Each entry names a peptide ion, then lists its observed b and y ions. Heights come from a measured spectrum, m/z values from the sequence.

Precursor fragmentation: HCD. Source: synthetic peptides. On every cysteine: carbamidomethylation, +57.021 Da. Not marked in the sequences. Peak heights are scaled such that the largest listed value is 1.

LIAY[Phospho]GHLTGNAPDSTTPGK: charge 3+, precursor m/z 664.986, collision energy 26
227.175 <0.16> "b2"
298.213 <0.01> "b3"
301.187 <0.11> "y3"
401.701 <0.10> "y8 2+"
437.219 <0.01> "y9 2+"
560.763 <0.03> "b10 2+"
590.314 <0.03> "y6"
596.282 <0.04> "b11 2+"
705.341 <0.01> "y7"
726.857 <0.03> "y15 2+"
735.323 <0.01> "b6"
802.394 <0.15> "y8"
848.372 <0.08> "y16 2+"
873.431 <0.02> "y9"
883.891 <1.00> "y17 2+"
940.433 <0.10> "y18 2+"
1044.496 <0.03> "y11"
1145.543 <0.04> "y12"
1191.556 <0.03> "b11"
1258.627 <0.01> "y13"

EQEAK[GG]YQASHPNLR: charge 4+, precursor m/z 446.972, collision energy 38
175.119 <0.09> "y1"
250.153 <0.08> "y4 2+"
258.108 <0.03> "b2"
288.203 <0.03> "y2"
318.682 <0.10> "y5 2+"
362.198 <0.04> "y6 2+"
387.151 <0.01> "b3"
397.717 <0.09> "y7 2+"
402.246 <0.09> "y3"
443.234 <0.03> "y10 3+"
461.746 <0.03> "y8 2+"
499.299 <1.00> "y4"
543.278 <0.06> "y9 2+"
636.358 <0.09> "y5"
723.390 <0.12> "y6"
794.427 <0.13> "y7"
922.485 <0.02> "y8"
1085.549 <0.01> "y9"

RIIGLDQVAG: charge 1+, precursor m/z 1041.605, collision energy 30
270.192 <0.02> "b2"
553.382 <0.04> "b5"
668.409 <1.00> "b6"
796.468 <0.06> "b7"
895.536 <0.03> "b8"
966.573 <0.05> "b9"

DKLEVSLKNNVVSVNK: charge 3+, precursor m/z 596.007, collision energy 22
244.129 <0.50> "b2"
357.213 <0.17> "b3"
546.325 <0.50> "y5"
601.349 <0.33> "y11 2+"
620.848 <0.33> "b11 2+"
650.883 <0.33> "y12 2+"
715.404 <0.50> "y13 2+"
771.946 <1.00> "y14 2+"

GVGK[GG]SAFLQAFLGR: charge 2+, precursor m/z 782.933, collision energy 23
157.097 <0.01> "b2"
175.119 <0.04> "y1"
232.140 <0.25> "y2"
345.224 <0.18> "y3"
456.257 <0.49> "b4"
492.293 <0.22> "y4"
543.289 <0.20> "b5"
563.330 <0.23> "y5"
614.326 <0.24> "b6"
676.378 <0.23> "y11 2+"
691.389 <0.33> "y6"
695.878 <0.04> "b13 2+"
704.888 <1.00> "y12 2+"
754.423 <0.11> "y13 2+"
761.394 <0.21> "b7"
804.473 <0.34> "y7"
874.478 <0.22> "b8"
951.541 <0.37> "y8"
1002.537 <0.19> "b9"
1022.578 <0.33> "y9"
1073.574 <0.13> "b10"
1109.610 <0.84> "y10"
1220.642 <0.13> "b11"
1333.726 <0.17> "b12"
1390.748 <0.02> "b13"
1408.770 <0.03> "y12"

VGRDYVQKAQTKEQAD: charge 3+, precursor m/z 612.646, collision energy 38
134.045 <0.29> "y1"
157.097 <0.02> "b2"
205.082 <0.24> "y2"
313.198 <0.08> "b3"
333.140 <0.03> "y3"
345.682 <0.04> "b6 2+"
409.711 <0.06> "b7 2+"
428.225 <0.26> "b4"
462.183 <0.02> "y4"
473.759 <0.03> "b8 2+"
509.277 <0.46> "b9 2+"
590.278 <0.17> "y5"
591.289 <0.70> "b5"
623.325 <0.08> "y11 2+"
623.831 <0.13> "b11 2+"
687.878 <0.11> "b12 2+"
690.357 <1.00> "b6"
752.399 <0.12> "b13 2+"
816.429 <0.06> "b14 2+"
818.416 <1.00> "b7"
890.421 <0.16> "y8"
946.510 <0.21> "b8"
1017.548 <0.05> "b9"
1018.516 <0.10> "y9"
1145.606 <0.04> "b10"
1146.575 <0.03> "y10"

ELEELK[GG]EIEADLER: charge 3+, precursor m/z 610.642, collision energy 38
175.119 <0.34> "y1"
243.134 <0.20> "b2"
304.162 <0.14> "y2"
372.177 <0.26> "b3"
417.246 <0.52> "y3"
501.219 <0.04> "b4"
532.273 <0.40> "y4"
603.310 <0.82> "y5"
608.812 <0.05> "y9 2+"
614.303 <0.10> "b5"
665.354 <0.03> "y10 2+"
707.341 <0.02> "b11 2+"
732.352 <1.00> "y6"
845.436 <0.47> "y7"
856.441 <0.03> "b6"
974.479 <0.42> "y8"
985.484 <0.02> "b7"
1216.617 <0.07> "y9"
1329.701 <0.02> "y10"

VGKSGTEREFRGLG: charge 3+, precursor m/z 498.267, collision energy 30
157.097 <0.05> "b2"
285.192 <0.02> "b3"
372.224 <0.03> "b4"
417.733 <0.03> "y7 2+"
549.314 <0.02> "y5"
561.289 <0.15> "y10 2+"
604.805 <0.85> "y11 2+"
668.852 <0.21> "y12 2+"
697.363 <1.00> "y13 2+"

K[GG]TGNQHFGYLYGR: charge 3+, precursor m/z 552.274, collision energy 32
175.119 <0.07> "y1"
232.140 <0.09> "y2"
344.193 <0.05> "b2"
390.691 <0.12> "b6 2+"
395.204 <0.22> "y3"
438.224 <0.02> "y7 2+"
464.225 <0.06> "b7 2+"
492.736 <0.02> "b8 2+"
506.754 <0.21> "y8 2+"
508.288 <0.24> "y4"
515.257 <0.04> "b4"
570.783 <0.03> "y9 2+"
574.268 <0.02> "b9 2+"
627.804 <0.06> "y10 2+"
630.810 <0.01> "b10 2+"
643.316 <0.16> "b5"
656.315 <0.67> "y11 2+"
671.351 <0.17> "y5"
706.839 <0.65> "y12 2+"
712.341 <0.12> "b11 2+"
728.373 <1.00> "y6"
780.375 <0.06> "b6"
875.441 <0.63> "y7"
1012.500 <0.15> "y8"
1140.558 <0.02> "y9"

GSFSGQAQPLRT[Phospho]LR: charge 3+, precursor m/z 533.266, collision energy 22
145.061 <0.06> "b2"
175.119 <0.02> "y1"
235.112 <0.05> "y3 2+"
288.203 <0.02> "y2"
292.129 <0.03> "b3"
379.161 <0.07> "b4"
418.231 <0.03> "y6 2+"
482.260 <0.02> "y7 2+"
517.779 <0.13> "y8 2+"
581.808 <0.07> "y9 2+"
610.319 <0.64> "y10 2+"
653.835 <1.00> "y11 2+"
727.369 <0.40> "y12 2+"
835.455 <0.02> "y6"

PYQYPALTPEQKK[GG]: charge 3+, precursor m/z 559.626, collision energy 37
261.123 <0.24> "b2"
261.156 <0.04> "y1"
372.206 <0.48> "y5 2+"
389.182 <0.75> "b3"
389.251 <0.30> "y2"
422.730 <0.04> "y6 2+"
517.309 <0.17> "y3"
552.245 <0.60> "b4"
646.352 <0.26> "y4"
649.298 <0.06> "b5"
720.335 <0.43> "b6"
743.405 <1.00> "y5"
833.419 <0.08> "b7"
844.452 <0.14> "y6"
957.536 <0.03> "y7"
1125.626 <0.02> "y9"

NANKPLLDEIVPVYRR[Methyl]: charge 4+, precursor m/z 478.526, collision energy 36
186.087 <0.11> "b2"
189.135 <0.38> "y1"
235.478 <0.01> "y5 3+"
254.653 <0.01> "y3 2+"
300.130 <0.03> "b3"
352.714 <0.95> "y5 2+"
402.248 <0.39> "y6 2+"
428.225 <0.01> "b4"
458.790 <0.40> "y7 2+"
495.293 <0.03> "y12 3+"
508.299 <0.03> "y3"
523.311 <0.81> "y8 2+"
525.278 <0.04> "b5"
537.991 <0.01> "y13 3+"
580.825 <1.00> "y9 2+"
607.367 <0.03> "y4"
637.367 <0.33> "y10 2+"
638.362 <0.17> "b6"
693.909 <0.19> "y11 2+"
704.420 <0.50> "y5"
742.435 <0.90> "y12 2+"
803.489 <0.07> "y6"
806.483 <0.01> "y13 2+"
916.573 <0.03> "y7"

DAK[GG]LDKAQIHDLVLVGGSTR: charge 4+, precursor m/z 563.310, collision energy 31
175.119 <0.02> "y1"
239.124 <0.01> "y5 2+"
276.167 <0.02> "y2"
288.659 <0.07> "y6 2+"
345.201 <0.01> "y7 2+"
363.199 <0.05> "y3"
420.220 <0.15> "y4"
429.209 <0.05> "b3"
450.565 <0.04> "b11 3+"
477.242 <1.00> "y5"
488.260 <0.05> "b12 3+"
542.293 <0.03> "b4"
576.310 <0.31> "y6"
577.320 <0.07> "y11 2+"
617.831 <0.04> "b10 2+"
657.320 <0.01> "b5"
675.344 <0.29> "b11 2+"
689.394 <0.11> "y7"
731.886 <0.51> "b12 2+"
781.420 <0.80> "b13 2+"
837.962 <0.40> "b14 2+"
887.497 <0.01> "b15 2+"
1097.595 <0.02> "b9"

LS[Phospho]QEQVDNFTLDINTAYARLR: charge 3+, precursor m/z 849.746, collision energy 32
175.119 <0.04> "y1"
482.770 <0.02> "y8 2+"
539.312 <0.20> "y9 2+"
596.825 <0.07> "y10 2+"
653.367 <0.06> "y11 2+"
703.891 <0.18> "y12 2+"
777.425 <0.19> "y13 2+"
834.447 <0.50> "y14 2+"
891.960 <1.00> "y15 2+"
941.495 <0.70> "y16 2+"
964.532 <0.01> "y8"
1005.524 <0.51> "y17 2+"
1070.045 <0.30> "y18 2+"
1077.616 <0.08> "y9"
1134.074 <0.03> "y19 2+"